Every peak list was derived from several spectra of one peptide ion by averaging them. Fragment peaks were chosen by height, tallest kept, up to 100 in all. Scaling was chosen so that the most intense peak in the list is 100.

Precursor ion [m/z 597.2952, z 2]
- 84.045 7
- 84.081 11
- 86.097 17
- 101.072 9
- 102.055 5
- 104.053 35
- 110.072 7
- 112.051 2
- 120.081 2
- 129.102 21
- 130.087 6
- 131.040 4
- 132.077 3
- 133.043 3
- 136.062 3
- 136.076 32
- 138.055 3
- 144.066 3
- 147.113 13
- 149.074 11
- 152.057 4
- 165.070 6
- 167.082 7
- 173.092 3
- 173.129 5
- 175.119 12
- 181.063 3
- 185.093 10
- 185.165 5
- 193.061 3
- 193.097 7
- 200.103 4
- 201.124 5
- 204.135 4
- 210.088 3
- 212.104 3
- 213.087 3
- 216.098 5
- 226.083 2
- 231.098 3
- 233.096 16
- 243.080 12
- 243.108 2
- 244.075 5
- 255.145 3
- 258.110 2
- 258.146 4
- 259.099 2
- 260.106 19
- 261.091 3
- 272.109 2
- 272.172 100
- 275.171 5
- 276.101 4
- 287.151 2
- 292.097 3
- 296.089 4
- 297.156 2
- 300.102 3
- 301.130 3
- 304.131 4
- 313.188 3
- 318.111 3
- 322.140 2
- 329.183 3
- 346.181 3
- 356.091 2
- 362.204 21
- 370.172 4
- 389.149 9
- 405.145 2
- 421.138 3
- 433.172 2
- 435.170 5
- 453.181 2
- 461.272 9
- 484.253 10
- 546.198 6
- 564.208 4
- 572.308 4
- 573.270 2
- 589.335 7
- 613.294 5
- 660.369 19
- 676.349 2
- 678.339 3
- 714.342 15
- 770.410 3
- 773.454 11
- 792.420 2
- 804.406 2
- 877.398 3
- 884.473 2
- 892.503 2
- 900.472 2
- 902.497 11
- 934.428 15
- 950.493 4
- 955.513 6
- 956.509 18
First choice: M(diox)QELAQVSQK (almost certain)
PTMs: dioxidation on M1
Molecular formula: C48H84N14O19S
Calculated mass: 1192.5758 Da
Share of listed intensity explained: 31%
From protein: Chaperone protein DnaK (dnaK, P0A6Y8)
Position in protein: 588-597
Protein's organism: Escherichia coli
Order not shown by the fragments: M1-Q2
Fragment assignments:
  84.05 imm(E-H2O)
  84.08 imm(K-NH3)
  86.10 imm(L/I)
  101.07 imm(Q)
  102.06 imm(E)
  104.05 imm(M)
  129.10 y1-H2O
  130.09 y1-NH3
  147.11 y1
  258.15 y2-NH3
  275.17 y2
  292.10 b2
  313.19 int. LAQ
  362.20 y3
  421.14 b3
  461.27 y4
  572.31 y5-NH3
  589.34 y5
  660.37 y6
  773.45 y7
  902.50 y8

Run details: Derived from Escherichia coli. Precursors were fragmented using HCD.